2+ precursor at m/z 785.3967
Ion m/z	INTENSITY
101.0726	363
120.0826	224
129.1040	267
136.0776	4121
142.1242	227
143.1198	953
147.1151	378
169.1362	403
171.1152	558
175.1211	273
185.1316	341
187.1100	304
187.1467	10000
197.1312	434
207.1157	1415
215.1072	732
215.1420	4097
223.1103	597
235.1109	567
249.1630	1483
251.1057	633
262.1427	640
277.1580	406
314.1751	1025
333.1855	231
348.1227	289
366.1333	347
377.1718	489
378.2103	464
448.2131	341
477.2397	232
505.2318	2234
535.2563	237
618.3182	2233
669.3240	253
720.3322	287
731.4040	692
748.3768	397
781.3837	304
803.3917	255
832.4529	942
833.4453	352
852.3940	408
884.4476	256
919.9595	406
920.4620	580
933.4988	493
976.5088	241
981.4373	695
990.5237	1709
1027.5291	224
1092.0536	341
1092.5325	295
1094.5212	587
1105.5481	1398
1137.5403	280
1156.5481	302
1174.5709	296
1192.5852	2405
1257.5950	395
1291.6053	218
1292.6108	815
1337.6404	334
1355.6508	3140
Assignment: TIYSDGTTILGADDK
How sure: 99%
Modified residues: none | Elemental formula: C67H108N16O27 | Error: +13.9 ppm | Matched intensity: 75% | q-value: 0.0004 | From protein: M20/M25/M40 family metallo-hydrolase (RAK27_06580, A0AAW9K1W3) | Location: 96-110 | Precursor neutral mass: 1568.779 Da | Order taken from the database: T1-I2
Peak identities: 187.1467 a(2) | 136.0776 immonium Y | 215.1420 b(2) | 1355.6508 y(13) | 1192.5852 y(12) | 505.2318 y(5) | 618.3182 y(6) | 990.5237 y(10) | 249.1630 int. IY-28 | 1105.5481 y(11) | 143.1198 int. LG-28 | 832.4529 y(8) | 731.4040 y(7) | 262.1427 y(2) | 251.1057 int. YS | 223.1103 int. YS-28 | 171.1152 int. LG | 933.4988 y(9) | 377.1718 y(3) | 378.2103 b(3) | 197.1312 b(2)-18 | 277.1580 int. IY | 147.1151 y(1) | 366.1333 int. YSD | 448.2131 y(4) | 1337.6404 y(13)-18 | 1174.5709 y(12)-18 | 348.1227 int. YSD-18 | 720.3322 b(7)-18 | 129.1040 y(1)-18 | 669.3240 y(13)-18^2

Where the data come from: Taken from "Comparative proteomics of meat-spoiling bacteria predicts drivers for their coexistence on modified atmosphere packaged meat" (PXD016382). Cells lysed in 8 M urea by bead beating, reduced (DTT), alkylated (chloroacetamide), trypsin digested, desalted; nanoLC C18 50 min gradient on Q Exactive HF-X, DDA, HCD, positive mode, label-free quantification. Recorded for this sample: material: bacterial cells; medium: meat simulation medium; time: exponential growth phase. Proteolysis: trypsin. How were the spectra acquired? On Q Exactive HF-X, using HCD.